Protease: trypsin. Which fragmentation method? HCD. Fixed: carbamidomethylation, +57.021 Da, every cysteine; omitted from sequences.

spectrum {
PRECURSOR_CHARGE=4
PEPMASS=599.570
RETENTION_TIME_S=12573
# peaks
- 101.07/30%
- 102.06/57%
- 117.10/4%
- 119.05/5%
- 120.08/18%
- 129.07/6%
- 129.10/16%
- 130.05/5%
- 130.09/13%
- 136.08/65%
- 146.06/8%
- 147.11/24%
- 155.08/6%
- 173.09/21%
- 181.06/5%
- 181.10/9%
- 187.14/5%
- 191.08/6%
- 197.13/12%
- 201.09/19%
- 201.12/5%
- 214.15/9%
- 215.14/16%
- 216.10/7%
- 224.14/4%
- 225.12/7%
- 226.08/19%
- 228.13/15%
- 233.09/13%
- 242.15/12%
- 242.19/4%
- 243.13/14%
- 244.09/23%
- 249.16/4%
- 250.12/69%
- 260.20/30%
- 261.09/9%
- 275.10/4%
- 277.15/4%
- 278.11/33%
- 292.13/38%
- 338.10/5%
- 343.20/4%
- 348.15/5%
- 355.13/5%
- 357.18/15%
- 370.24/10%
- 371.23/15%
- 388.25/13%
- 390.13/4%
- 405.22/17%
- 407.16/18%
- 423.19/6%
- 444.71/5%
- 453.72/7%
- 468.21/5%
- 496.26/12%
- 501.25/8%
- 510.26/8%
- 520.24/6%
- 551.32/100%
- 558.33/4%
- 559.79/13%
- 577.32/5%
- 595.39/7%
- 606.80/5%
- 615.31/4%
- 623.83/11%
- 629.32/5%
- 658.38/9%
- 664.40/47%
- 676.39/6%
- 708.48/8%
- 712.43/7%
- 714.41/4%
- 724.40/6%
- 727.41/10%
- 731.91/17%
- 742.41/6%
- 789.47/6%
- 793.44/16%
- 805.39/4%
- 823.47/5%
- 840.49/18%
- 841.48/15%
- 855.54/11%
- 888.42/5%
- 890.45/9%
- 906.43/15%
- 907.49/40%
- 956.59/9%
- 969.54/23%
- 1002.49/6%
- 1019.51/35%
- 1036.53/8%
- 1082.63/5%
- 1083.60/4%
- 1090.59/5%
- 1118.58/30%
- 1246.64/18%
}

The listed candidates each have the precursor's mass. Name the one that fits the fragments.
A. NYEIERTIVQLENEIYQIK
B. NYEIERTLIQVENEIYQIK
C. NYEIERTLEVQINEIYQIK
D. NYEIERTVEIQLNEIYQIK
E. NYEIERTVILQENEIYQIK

The answer is A.

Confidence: 0.99
Interpreted peaks: 101.07 imm(Q) | 102.06 imm(E) | 129.10 y1-H2O | 130.09 y1-NH3 | 136.08 imm(Y) | 147.11 y1 | 187.14 internal-TI-CO | 197.13 internal-TI-H2O | 214.15 internal-QL-CO | 215.14 internal-TI | 216.10 internal-EN-CO | 225.12 internal-EI-H2O | 226.08 internal-EN-H2O | 228.13 internal-VQ | 242.15 internal-QL | 242.19 y2-H2O | 243.13 internal-EI | 244.09 internal-EN | 249.16 internal-IY-CO | 250.12 a2 | 260.20 y2 | 261.09 b2-NH3 | 277.15 internal-IY | 278.11 b2 | 292.13 internal-YQ | 357.18 internal-LEN | 370.24 y3-H2O | 371.23 y3-NH3 | 388.25 y3 | 390.13 b3-NH3 | 405.22 internal-IYQ | 407.16 b3 | 444.71 b7-H2O++ | 453.72 b7++ | 501.25 b8-H2O++ | 510.26 b8++ | 520.24 b4 | 551.32 y4 | 559.79 b9++ | 615.31 b10-NH3++ | 623.83 b10++ | 664.40 y5 | 793.44 y6 | 805.39 b6 | 888.42 b7-H2O | 890.45 y7-NH3 | 906.43 b7 | 907.49 y7 | 1002.49 b8-NH3 | 1019.51 b8 | 1036.53 y8 | 1090.59 a9 | 1118.58 b9 | 1246.64 b10